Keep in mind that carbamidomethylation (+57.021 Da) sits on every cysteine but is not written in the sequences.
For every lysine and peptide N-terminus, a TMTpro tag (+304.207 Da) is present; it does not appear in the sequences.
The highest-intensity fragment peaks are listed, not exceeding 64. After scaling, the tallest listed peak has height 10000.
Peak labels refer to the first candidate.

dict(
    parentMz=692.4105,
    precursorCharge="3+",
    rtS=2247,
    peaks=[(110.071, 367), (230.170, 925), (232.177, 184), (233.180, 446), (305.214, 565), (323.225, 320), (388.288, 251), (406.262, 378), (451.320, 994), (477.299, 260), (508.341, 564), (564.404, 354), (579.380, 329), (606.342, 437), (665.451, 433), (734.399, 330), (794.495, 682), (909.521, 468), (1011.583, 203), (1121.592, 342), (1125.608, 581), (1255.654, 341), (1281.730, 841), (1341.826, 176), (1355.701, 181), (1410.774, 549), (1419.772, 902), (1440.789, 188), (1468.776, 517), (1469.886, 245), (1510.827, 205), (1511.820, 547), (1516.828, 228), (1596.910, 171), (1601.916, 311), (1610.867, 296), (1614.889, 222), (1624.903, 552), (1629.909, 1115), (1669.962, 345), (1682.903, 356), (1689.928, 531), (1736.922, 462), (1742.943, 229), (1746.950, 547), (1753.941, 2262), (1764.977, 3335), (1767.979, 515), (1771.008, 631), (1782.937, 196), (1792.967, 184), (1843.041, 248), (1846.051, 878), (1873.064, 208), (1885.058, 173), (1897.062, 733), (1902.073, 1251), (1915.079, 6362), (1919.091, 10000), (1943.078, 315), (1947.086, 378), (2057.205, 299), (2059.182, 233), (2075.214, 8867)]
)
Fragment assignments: 2075.214 (prec), 451.320 (y1), 1281.730 (b6), 794.495 (y4), 305.214 (whole tag), 1624.903 (b9), 1410.774 (b7), 1511.820 (b8), 909.521 (y5), 606.342 (b3), 665.451 (y3), 406.262 (b1), 564.404 (y2), 1669.962 (y9), 734.399 (b4), 477.299 (b2), 1469.886 (y7), 1341.826 (y6), 1596.910 (a9)
Proposed peptide: TAEQKDETLK - good, 90%
Modified residues: only the fixed ones
Elemental formula: C72[13C]21H158N16[15N]6O29
Calculated monoisotopic mass: 2074.2092 Da
Mass error: +0.2 ppm
Explained intensity: 30%
Measured neutral mass: 2074.210 Da

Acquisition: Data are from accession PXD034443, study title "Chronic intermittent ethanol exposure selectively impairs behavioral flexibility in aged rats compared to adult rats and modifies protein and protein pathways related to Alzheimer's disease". The origin of the sample is Rattus norvegicus. Sample conditions: material: hippocampus; time: young adult (8 weeks old at start); tmt mix: ethanol gavage and water gavage rats; fraction: 24. The proteins underwent trypsin digestion. Instrument = Q Exactive HF.